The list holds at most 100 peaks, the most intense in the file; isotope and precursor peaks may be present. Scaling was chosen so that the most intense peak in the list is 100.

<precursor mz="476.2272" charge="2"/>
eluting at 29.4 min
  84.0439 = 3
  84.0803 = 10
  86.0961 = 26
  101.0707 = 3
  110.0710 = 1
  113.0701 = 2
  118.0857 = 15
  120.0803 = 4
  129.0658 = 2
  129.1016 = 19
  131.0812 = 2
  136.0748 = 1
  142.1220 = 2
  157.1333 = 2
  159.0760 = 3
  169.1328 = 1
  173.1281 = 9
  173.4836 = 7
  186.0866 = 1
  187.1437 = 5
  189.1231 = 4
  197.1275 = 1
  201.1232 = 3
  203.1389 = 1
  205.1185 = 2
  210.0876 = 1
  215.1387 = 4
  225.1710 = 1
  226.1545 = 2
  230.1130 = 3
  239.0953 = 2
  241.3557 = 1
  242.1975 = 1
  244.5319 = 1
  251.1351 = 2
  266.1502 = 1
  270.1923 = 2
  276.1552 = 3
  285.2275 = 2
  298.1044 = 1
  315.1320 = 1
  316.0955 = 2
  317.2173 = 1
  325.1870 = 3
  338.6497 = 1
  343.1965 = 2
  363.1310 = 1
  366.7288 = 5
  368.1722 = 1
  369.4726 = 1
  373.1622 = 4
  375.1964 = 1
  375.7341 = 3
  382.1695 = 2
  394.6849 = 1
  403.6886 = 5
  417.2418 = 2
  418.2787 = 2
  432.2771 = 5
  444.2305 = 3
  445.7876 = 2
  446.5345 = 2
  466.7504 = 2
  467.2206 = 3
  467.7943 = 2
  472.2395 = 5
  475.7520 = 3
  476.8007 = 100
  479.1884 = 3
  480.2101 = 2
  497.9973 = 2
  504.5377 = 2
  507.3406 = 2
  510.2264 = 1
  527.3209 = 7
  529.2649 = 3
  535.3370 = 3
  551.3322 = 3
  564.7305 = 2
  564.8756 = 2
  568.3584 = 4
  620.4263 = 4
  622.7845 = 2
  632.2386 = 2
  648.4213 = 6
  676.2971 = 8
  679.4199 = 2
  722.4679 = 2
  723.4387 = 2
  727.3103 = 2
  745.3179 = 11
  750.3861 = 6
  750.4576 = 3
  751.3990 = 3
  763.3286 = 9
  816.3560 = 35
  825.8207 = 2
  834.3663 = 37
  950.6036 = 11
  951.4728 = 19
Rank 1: ITQEGM(ox)SAV
Assignment confidence: 99%
Formula: C38H66N10O16S
Error: +2.0 ppm
Organism: Homo sapiens
Neutral mass: 950.440 Da
Order not fixed by the main ion series: I1-T2
What each peak is:
84.0439  immonium E-H2O
86.0961  immonium L/I
101.0707  immonium Q
118.0857  y1
131.0812  SA-CO internal
159.0760  SA internal
187.1437  a2
189.1231  y2
197.1275  b2-H2O
215.1387  b2
230.1130  TQ internal
276.1552  y3
315.1320  QEG internal
325.1870  b3-H2O
343.1965  b3
363.1310  GM(ox)SA internal
467.2206  precursor-H2O²⁺
472.2395  b4
480.2101  y5
529.2649  b5
676.2971  b6
745.3179  b7-H2O
763.3286  b7
816.3560  b8-H2O
834.3663  b8

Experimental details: Derived from Homo sapiens. Experimental condition: run type: fraction series; strain: SK-N-MC expressing HLA-A*02:01; material: cells; health: Ewing sarcoma; treatment: untreated; extract: HLA class I peptides (bb7.2 immunoprecipitation); fraction: 2. No protease step here; the peptides were measured undigested. The mass spectrometer used for acquisition was Orbitrap Fusion.